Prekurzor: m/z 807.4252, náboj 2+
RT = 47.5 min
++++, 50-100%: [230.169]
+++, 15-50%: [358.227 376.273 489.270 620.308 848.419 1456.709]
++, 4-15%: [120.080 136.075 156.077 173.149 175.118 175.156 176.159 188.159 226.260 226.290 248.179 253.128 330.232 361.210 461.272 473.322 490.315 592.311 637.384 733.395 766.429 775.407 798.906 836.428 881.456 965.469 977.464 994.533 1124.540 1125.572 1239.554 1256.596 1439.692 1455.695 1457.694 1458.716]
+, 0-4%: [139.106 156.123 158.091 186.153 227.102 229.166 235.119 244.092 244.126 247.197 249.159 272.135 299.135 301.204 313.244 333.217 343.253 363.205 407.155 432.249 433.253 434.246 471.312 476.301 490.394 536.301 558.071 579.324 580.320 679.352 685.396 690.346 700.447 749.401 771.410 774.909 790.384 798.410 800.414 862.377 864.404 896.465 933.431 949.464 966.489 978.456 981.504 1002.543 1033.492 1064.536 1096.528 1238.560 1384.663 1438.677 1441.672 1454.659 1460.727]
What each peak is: Imm-F 120.080, cleaved tag 230.169, a_1 330.232, b_1 358.227, y_1 376.273, a_2 461.272, b_2 489.270, y_2 490.315, a_3 592.311, b_3 620.308, y_3 637.384, b_4 733.395, y_4-NH3 749.401, y_4 766.429, prec-H2O++ 798.410, prec-NH3++ 798.906, b_5 848.419, y_5 881.456, a_6 949.464, b_6 977.464, y_6 994.533, a_7 1096.528, b_7 1124.540, y_7 1125.572, b_8 1238.560
Plausible peptides:
- [+229.1629]-QMMIDEFNK[+229.1629] [0.99]
Molecular formula: C65[13C]8H118N14[15N]2O20S2
Calculated monoisotopic mass: 1612.8359 Da
Mass error: -0.0 ppm
Intensity explained: 53%
Backbone bonds with an ion: 8 of 8
Residues the ladder does not order: none

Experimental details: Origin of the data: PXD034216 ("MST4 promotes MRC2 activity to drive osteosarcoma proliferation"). Source species: Homo sapiens. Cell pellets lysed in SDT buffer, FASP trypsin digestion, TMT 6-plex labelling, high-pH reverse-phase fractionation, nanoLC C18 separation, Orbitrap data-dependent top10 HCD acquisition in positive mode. Experimental condition: strain: SaOS-2; material: osteosarcoma cells; tmt mix: MST4 overexpression and empty vector control, three replicates each. Proteins were proteolysed with trypsin. Measured on Orbitrap Fusion (HCD).